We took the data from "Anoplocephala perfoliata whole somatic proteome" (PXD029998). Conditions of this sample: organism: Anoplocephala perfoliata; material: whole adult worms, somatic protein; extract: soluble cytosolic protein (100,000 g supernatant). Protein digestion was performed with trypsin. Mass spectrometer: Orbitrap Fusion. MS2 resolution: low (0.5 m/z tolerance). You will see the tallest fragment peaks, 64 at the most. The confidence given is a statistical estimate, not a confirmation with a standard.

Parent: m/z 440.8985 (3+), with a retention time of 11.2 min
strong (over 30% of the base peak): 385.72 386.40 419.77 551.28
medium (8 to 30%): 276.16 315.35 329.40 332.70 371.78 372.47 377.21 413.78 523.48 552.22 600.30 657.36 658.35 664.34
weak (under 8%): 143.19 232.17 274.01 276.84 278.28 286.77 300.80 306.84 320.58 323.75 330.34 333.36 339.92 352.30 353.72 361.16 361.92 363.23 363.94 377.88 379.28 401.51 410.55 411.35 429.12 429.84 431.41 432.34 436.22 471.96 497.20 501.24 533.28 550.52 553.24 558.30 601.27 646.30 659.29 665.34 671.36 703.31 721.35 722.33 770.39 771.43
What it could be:
- M[+15.9949]KPQVGIN[+0.9840]GFGR, confident
PTMs: oxidation on M1 and deamidation on N8
Molecular formula: C57H93N17O17S
Theoretical neutral mass: 1319.6656 Da
Share of listed intensity explained: 59%
Cleavages seen: 8 of 11
Neutral mass: 1319.674 Da
Assigned peaks: 232.17 -> y2, 276.16 -> b2, 329.40 -> b6 2+, 332.70 -> y6 2+, 377.21 -> b7-NH3 2+ or b7-H2O 2+, 379.28 -> y3, 385.72 -> b7 2+, 436.22 -> y4, 501.24 -> b4, 523.48 -> y10 2+, 533.28 -> y5-H2O, 551.28 -> y5, 552.22 -> y5 isotope, 600.30 -> b5, 601.27 -> b5 isotope, 657.36 -> b6, 658.35 -> b6 isotope, 664.34 -> y6, 665.34 -> y6 isotope, 721.35 -> y7, 722.33 -> y7 isotope, 770.39 -> b7, 771.43 -> b7 isotope